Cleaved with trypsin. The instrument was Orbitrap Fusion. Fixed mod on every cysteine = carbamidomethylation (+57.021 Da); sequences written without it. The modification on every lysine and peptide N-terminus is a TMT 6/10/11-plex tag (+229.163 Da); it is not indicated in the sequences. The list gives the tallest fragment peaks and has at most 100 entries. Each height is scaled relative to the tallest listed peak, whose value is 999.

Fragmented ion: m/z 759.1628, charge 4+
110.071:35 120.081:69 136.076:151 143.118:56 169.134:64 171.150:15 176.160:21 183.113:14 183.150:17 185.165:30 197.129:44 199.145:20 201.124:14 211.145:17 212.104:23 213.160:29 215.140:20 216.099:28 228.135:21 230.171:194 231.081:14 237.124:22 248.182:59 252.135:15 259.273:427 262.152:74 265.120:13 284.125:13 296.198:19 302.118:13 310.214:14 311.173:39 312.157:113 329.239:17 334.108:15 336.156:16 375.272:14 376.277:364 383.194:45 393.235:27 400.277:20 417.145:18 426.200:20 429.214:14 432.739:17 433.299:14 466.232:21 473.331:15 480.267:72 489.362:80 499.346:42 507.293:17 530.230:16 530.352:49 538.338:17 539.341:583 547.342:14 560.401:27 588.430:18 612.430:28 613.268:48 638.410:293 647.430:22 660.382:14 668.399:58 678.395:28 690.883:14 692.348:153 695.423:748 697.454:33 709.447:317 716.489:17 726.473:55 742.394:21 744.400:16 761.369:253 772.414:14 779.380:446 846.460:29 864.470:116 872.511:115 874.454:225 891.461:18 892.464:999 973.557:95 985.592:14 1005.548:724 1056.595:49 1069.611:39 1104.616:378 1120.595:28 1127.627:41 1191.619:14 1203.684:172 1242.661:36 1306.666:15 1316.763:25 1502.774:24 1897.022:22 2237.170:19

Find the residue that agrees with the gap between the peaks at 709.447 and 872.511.
The two peaks differ by 163.064; this matches tyrosine (Y), residue mass 163.063.

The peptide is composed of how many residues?
It contains 23 residues.

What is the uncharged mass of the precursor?
3032.622 Da = 4 × (m/z − 1.00728).

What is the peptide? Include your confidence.
YSPDSIIVVLTNPVDAM(ox)TYAVYK - firm

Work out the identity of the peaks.
376.28 y1; 539.34 y2; 638.41 y3; 709.45 y4; 872.51 y5; 973.56 y6; 1120.60 y7; 1306.67 y9; 1502.77 y11; 393.24 b1; 480.27 b2; 692.35 b4; 779.38 b5; 892.46 b6; 1005.55 b7; 1104.62 b8; 1203.68 b9; 1316.76 b10; 1056.60 y7-CH4SO; 1127.63 y8-CH4SO; 1242.66 y9-CH4SO; 761.37 b5-H2O; 874.45 b6-H2O; 1897.02 b16-NH3; 864.47 a6; 169.13 int(PV-CO); 171.15 int(VV-CO); 183.11 int(SI-H2O); 185.17 int(IV-CO); 197.13 int(PV); 199.15 int(VV); 201.12 int(SI); 212.10 int(NP); 213.16 int(IV); 215.14 int(LT); 216.10 int(TN); 237.12 int(TY-CO); 265.12 int(TY); 311.17 int(NPV); 312.16 int(PVD); 334.11 int(DAM(ox)); 336.16 int(TYA); 383.19 int(PVDA); 426.20 int(NPVD); 530.23 int(PVDAM(ox)); 136.08 Y immonium; 230.17 intact tag

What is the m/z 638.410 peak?
m/z 638.410 represents y3, namely the last 3 residues (VYK), charge 1+.

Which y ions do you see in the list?
y1, y2, y3, y4, y5, y6, y7, y9 and y11.